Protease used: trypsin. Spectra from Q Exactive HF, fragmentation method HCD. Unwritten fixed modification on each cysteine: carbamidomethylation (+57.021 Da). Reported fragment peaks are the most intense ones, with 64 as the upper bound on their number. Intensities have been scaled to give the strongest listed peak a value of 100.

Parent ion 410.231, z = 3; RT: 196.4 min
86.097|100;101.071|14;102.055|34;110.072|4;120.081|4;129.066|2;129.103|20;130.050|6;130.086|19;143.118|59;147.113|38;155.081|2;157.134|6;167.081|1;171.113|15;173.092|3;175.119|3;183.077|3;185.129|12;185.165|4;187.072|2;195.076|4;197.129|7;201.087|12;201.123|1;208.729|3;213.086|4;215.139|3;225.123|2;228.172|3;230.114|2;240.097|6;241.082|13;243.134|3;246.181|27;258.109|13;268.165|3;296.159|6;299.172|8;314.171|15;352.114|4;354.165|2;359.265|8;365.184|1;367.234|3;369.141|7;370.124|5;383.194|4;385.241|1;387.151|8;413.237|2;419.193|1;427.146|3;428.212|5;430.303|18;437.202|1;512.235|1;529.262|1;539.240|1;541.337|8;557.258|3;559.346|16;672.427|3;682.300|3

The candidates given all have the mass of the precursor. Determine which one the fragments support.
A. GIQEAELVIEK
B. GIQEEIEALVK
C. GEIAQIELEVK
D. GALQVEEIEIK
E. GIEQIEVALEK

Answer: B, GIQEEIEALVK. Per candidate, the matched b and y ions number 4 for A, 10 for B, 3 for C, 2 for D and 4 for E.

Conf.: 99%
Peak annotations: 147.113 [y1], 246.181 [y2], 359.265 [y3], 430.303 [y4], 559.346 [y5], 672.427 [y6], 171.113 [b2], 299.172 [b3], 428.212 [b4], 557.258 [b5], 129.103 [y1-H2O], 130.086 [y1-NH3], 228.172 [y2-H2O], 541.337 [y5-H2O], 143.118 [a2], 529.262 [a5], 157.134 [int(AL-CO)], 173.092 [int(EA-CO)], 183.077 [int(EA-H2O)], 185.129 [int(AL)], 201.087 [int(EA)], 215.139 [int(EI-CO)], 225.123 [int(EI-H2O)], 230.114 [int(QE-CO)], 240.097 [int(QE-H2O)], 243.134 [int(EI)], 258.109 [int(QE)], 296.159 [int(IEA-H2O)], 314.171 [int(IEA)], 369.141 [int(QEE-H2O)], 387.151 [int(QEE)], 413.237 [int(EALV)], 86.097 [immonium L/I], 101.071 [immonium Q], 102.055 [immonium E]